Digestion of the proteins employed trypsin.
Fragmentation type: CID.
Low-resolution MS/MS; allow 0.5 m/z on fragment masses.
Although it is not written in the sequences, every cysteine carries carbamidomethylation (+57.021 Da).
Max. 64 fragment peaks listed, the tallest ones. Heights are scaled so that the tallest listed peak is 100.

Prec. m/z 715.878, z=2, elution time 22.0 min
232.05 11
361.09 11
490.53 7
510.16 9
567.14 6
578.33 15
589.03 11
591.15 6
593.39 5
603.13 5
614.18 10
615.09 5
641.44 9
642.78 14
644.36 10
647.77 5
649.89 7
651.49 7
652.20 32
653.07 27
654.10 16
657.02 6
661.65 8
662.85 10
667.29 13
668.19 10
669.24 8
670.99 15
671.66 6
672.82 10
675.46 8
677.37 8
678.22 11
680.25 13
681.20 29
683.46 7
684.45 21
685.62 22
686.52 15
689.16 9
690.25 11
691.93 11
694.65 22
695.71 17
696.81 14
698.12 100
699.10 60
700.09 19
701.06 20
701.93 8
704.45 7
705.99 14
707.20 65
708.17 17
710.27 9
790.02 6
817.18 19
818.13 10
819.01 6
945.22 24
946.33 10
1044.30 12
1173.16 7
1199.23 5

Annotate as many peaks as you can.
232.05 is y2+ +GR | 361.09 is y3+ +E | 589.03 is y5+ +VE | 817.18 is y7+ +VE | 945.22 is y8+ +K | 1044.30 is y9+ +V | 652.20 is y11++ +EE | 614.18 is b5+ | 1199.23 is b10+ | 701.06 is y6-NH3+ | 615.09 is b5+ 13C | 701.93 is y6-NH3+ 13C | 818.13 is y7+ 13C | 946.33 is y8+ 13C

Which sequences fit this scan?
KEEVKVEVEEGR, confident, 99%

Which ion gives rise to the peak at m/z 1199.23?
Identity of m/z 1199.23: b10+ - the first 10 residues (KEEVKVEVEE), charge 1+.

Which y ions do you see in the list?
y2, y3, y5, y7, y8, y9 and y11.

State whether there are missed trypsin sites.
Yes, 2: after K1 and K5.